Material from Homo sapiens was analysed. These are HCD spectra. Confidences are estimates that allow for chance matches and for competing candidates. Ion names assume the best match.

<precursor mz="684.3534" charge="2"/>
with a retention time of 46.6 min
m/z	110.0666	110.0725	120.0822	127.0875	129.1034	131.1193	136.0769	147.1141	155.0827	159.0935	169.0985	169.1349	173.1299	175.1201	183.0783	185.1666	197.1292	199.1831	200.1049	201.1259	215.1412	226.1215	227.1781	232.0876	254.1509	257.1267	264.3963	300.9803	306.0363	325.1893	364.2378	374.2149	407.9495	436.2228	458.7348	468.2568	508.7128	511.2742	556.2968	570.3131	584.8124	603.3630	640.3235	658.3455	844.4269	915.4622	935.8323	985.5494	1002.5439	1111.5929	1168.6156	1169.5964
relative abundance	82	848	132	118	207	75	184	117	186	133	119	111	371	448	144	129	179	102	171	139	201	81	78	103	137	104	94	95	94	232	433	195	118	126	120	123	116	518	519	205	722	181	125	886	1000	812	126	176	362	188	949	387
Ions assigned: 175.1201 (y(1)), 374.2149 (y(3)), 511.2742 (y(4)), 658.3455 (y(5)), 844.4269 (y(6)), 915.4622 (y(7)), 1111.5929 (y(9)), 556.2968 (y(9)(2+)), 1168.6156 (y(10)), 584.8124 (y(10)(2+)), 200.1049 (b(2)), 257.1267 (b(3)), 640.3235 (y(11)-NH3(2+)), 183.0783 (b(2)-NH3), 436.2228 (b(5)-NH3), 127.0875 (int(GP-CO)), 155.0827 (int(GP)), 169.1349 (int(PV-CO)), 197.1292 (int(PV)), 254.1509 (int(GPV)), 325.1893 (int(GPVA)), 110.0725 (Imm-H), 120.0822 (Imm-F), 159.0935 (Imm-W)
Suggested sequence: AQGPVAWFHAQR
Assignment confidence: near certain
Other candidates: none close
PTMs: none; Elemental formula: C63H90N20O15; Explained intensity: 66%; Protein match: Interleukin-17 receptor C (IL17RC, Q8NAC3); Species: Homo sapiens; Order not shown by the fragments: A1-Q2, P4-V5, A10-Q11